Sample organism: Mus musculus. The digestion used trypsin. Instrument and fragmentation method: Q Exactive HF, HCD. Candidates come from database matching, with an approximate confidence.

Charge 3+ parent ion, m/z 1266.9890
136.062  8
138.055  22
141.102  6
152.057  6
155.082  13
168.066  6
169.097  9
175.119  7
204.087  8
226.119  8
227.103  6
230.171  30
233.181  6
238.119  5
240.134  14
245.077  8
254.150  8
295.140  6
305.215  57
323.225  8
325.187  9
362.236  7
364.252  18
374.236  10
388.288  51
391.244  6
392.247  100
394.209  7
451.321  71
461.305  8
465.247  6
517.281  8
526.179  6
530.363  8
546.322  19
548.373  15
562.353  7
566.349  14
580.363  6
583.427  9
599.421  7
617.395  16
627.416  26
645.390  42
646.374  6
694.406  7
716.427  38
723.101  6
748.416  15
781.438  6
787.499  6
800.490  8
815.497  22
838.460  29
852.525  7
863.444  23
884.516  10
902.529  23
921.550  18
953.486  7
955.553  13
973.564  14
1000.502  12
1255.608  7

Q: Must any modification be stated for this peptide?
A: Reportable modification: yes; a TMTpro tag on the N-terminus, a TMTpro tag on K11, phosphorylation on S14 and a TMTpro tag on K29.

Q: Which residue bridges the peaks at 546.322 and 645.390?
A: The gap is 99.068, which matches valine (V), residue mass 99.068.

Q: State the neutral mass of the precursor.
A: 3797.945 Da; that is (m/z − 1.00728) times 3.

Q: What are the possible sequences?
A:
  (tmtpro)-SPGVAVSAPPK(tmtpro)PQS(ph)PAQNAASSQDGSQDK(tmtpro) (95%)

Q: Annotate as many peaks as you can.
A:
451.321 → y(1)
566.349 → y(2)
694.406 → y(3)
781.438 → y(4)
838.460 → y(5)
953.486 → y(6)
1255.608 → y(9)
392.247 → b(1)
546.322 → b(3)
645.390 → b(4)
716.427 → b(5)
815.497 → b(6)
902.529 → b(7)
973.564 → b(8)
800.490 → b(11)++
884.516 → b(7)-H2O
955.553 → b(8)-H2O
364.252 → a(1)
461.305 → a(2)
617.395 → a(4)
787.499 → a(6)
141.102 → internal AP-CO
155.082 → internal PG
169.097 → internal AP
226.119 → internal PQ
254.150 → internal PGV
325.187 → internal PGVA
530.363 → internal PK(tmtpro)
627.416 → internal PPK(tmtpro)
852.525 → internal PPK(tmtpro)PQ
305.215 → cleaved tag

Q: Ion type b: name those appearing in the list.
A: b1, b3, b4, b5, b6, b7, b8 and b11.